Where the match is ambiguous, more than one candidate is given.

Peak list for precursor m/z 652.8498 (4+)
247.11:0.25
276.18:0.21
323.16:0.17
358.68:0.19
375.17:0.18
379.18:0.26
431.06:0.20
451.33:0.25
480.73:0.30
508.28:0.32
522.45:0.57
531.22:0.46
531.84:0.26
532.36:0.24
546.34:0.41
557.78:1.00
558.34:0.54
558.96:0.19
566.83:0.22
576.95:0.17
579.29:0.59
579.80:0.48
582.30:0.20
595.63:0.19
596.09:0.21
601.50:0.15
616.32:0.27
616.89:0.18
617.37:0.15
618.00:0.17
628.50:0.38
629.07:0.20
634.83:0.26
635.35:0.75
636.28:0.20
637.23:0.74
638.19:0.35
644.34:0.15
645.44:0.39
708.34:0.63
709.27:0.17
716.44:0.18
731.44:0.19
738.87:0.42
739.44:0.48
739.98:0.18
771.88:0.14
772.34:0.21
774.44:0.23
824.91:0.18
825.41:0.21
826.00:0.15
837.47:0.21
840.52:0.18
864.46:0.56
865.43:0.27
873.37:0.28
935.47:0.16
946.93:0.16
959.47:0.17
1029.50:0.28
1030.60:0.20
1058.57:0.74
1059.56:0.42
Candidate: [TMTpro]-VAAVADETAVDTLIAGVAEEFGR (0.99)
Chemical formula: C108[13C]7H187N27[15N]2O39 | Monoisotopic mass: 2607.3717 Da | Mass error: -0.6 ppm | Explained intensity: 30% | Bonds covered: 12 of 22 | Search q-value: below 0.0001 | Order not fixed by the main ion series: V1-A3, D6-E7, V10-I14, G16-V17, F21-R23
Peak annotations: y_3 379.18, y_4 508.28, y_5 637.23, y_6 708.34, y_8 864.46, y_9 935.47, y_14^2+ 738.87, y_15^2+ 774.44, y_16^2+ 825.41, y_18^2+ 946.93, b_3 546.34, b_4 645.44, b_5 716.44, b_14^2+ 837.47, b_13-H2O^2+ 771.88, y_5 isotope 638.19, y_6 isotope 709.27, y_8 isotope 865.43

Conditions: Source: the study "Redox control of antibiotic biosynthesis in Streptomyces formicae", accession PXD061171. The specimen is from Streptomyces formicae. Recorded for this sample: material: whole-cell biomass; medium: SFM agar; time: 5 days growth. The digest was prepared with trypsin. Spectra were recorded on Orbitrap Eclipse using CID fragmentation. MS2 resolution: low (0.5 m/z tolerance).